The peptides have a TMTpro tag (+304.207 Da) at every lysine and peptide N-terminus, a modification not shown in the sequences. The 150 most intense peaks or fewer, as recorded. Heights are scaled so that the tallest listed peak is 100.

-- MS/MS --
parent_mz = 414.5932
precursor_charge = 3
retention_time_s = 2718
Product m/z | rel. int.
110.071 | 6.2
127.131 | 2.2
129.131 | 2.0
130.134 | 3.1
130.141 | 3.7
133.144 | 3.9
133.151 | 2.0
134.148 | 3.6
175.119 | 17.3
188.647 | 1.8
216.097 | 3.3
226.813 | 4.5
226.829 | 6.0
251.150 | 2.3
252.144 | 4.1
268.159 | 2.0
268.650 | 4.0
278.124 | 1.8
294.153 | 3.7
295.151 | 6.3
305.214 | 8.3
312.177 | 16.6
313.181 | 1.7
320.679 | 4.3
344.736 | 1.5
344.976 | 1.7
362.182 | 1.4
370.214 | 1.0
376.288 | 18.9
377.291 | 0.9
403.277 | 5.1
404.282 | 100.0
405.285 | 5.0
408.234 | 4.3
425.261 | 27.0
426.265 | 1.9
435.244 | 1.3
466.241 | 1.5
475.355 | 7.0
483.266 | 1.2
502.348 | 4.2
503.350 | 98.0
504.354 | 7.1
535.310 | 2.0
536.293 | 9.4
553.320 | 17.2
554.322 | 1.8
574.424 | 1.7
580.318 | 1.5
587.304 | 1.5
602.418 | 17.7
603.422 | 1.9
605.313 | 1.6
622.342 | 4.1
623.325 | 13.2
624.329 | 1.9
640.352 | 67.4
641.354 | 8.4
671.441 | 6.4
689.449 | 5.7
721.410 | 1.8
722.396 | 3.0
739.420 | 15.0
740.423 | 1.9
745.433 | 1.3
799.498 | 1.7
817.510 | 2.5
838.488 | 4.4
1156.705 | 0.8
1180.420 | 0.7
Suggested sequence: VVVSQLHR
Confidence: 99%
Calculated mass: 1240.7576 Da
Precursor mass error: +0.1 ppm
Cleavages seen: 7 of 7
Protein: DNA-directed RNA polymerase subunit beta (rpoB, Q6MJ09)
Residues: 162-169
Species: Bdellovibrio bacteriovorus
Precursor neutral mass: 1240.758 Da
Order not shown by the fragments: none
Matched peaks:
404.282 → b1
503.350 → b2
640.352 → y5
425.261 → y3
376.288 → a1
602.418 → b3
175.119 → y1
553.320 → y4
312.177 → y2
739.420 → y6
623.325 → y5-17
536.293 → y4-17
641.354 → y5 isotope
305.214 → intact tag
504.354 → b2 isotope
475.355 → a2
671.441 → b4-18
295.151 → y2-17
110.071 → Imm-H
689.449 → b4
405.285 → b1 isotope
838.488 → y7
408.234 → y3-17
320.679 → y5^2+
622.342 → y5-18
268.650 → y4-17^2+
133.144 → reporter ion
130.141 → reporter ion
134.148 → reporter ion
216.097 → int SQ
130.134 → reporter ion
722.396 → y6-17
817.510 → b5
251.150 → int LH
127.131 → reporter ion
129.131 → reporter ion
535.310 → y4-18
133.151 → reporter ion
603.422 → b3 isotope
740.423 → y6 isotope
426.265 → y3 isotope
624.329 → y5-17 isotope
554.322 → y4 isotope
721.410 → y6-18
574.424 → a3
313.181 → y2 isotope
799.498 → b5-18
466.241 → int SQLH
370.214 → y6^2+
377.291 → a1 isotope

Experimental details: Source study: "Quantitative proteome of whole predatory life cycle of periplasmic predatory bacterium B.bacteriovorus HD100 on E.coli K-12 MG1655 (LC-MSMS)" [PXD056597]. The sample comes from Bdellovibrio bacteriovorus HD100. The sample: strain: HD100 and K-12 MG1655; material: cell pellet; genotype: wild type; medium: Ca/HEPES buffer. The proteins were cleaved with trypsin. For these measurements the instrument was Orbitrap Fusion Lumos.